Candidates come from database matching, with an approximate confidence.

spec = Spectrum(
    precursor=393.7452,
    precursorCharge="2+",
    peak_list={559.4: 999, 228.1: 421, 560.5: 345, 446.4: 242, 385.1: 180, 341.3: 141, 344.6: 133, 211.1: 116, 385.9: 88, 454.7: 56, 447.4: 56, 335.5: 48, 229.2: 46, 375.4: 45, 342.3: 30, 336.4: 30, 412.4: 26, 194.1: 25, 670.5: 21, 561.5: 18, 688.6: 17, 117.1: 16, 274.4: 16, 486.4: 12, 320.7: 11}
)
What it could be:
1. VQIATVR	tentative, 50%
2. VQLATVR	tentative, 50%
The I/L forms fit the peaks equally well.
Fragment annotation, assuming the first: 274.4 -> y2+ +VR; 375.4 -> y3+ +T; 446.4 -> y4+ +A; 559.4 -> y5+ +I; 344.6 -> y6++ +Q; 228.1 -> b2+ +VQ; 341.3 -> b3+ +I; 412.4 -> b4+ +A; 670.5 -> y6-NH3+; 335.5 -> y6-H2O++; 211.1 -> b2-NH3+; 385.1 -> parent-H2O++; 447.4 -> y4+ 13C; 560.5 -> y5+ 13C

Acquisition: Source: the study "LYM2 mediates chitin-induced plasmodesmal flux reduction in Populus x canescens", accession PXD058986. Sampled organism(s): Populus tremula x Populus alba. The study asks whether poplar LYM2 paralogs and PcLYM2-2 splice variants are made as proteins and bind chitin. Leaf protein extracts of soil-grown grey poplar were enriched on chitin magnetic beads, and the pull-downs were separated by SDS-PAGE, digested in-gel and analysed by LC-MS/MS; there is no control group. The sample: strain: INRA 717-1B4; material: leaf; extract: chitin bead affinity pull-down, SDS-PAGE gel slice in-gel tryptic digest. Proteins were proteolysed with trypsin. Spectra were acquired on LTQ Orbitrap Velos. Low-resolution MS/MS; allow 0.5 m/z on fragment masses.